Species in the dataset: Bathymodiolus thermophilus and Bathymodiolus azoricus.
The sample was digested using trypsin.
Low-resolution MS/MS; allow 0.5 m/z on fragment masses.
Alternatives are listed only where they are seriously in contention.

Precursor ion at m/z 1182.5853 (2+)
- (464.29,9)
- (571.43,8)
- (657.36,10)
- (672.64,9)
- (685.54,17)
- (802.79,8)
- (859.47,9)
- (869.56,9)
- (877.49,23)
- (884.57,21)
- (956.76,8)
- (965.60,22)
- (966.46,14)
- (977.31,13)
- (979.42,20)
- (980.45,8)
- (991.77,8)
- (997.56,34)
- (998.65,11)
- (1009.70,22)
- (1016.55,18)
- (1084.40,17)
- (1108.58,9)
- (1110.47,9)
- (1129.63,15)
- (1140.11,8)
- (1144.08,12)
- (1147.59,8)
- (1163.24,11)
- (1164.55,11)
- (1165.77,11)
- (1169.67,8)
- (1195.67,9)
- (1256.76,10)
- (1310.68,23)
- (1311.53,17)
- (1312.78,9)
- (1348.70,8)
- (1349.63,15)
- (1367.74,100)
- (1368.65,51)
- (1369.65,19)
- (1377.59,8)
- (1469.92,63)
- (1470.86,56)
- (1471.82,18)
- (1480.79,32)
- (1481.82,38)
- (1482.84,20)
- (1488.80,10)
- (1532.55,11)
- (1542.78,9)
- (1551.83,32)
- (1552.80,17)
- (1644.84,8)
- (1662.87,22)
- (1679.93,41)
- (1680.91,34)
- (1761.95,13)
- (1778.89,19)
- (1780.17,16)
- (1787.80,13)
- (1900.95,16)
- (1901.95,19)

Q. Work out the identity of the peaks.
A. y4 at 464.29 | y10 at 1108.58 | y11 +S at 1195.67 | y12 +D at 1310.68 | y13 +G at 1367.74 | y14 +L at 1480.79 | y15 +A at 1551.83 | y16 +Q at 1679.93 | y17 +V at 1778.89 | b7 at 685.54 | b9 +QA at 884.57 | b10 +L at 997.56 | b12 +GD at 1169.67 | b13 +S at 1256.76 | b18 at 1787.80 | b19 +L at 1900.95 | y16-17 at 1662.87 | y17-17 at 1761.95 | b16-17 at 1542.78 | a7 at 657.36 | b10 iso1 at 998.65 | y12 iso1 at 1311.53 | y13 iso1 at 1368.65 | y15 iso1 at 1552.80 | y16 iso1 at 1680.91 | b19 iso1 at 1901.95

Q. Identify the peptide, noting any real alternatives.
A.
#1 ASDAQLVQALGDSESSDLLMSVK | 99%

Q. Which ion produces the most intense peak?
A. The peak at m/z 1367.74 is the ion y13, which here means the last 13 residues (GDSESSDLLMSVK), charge 1+.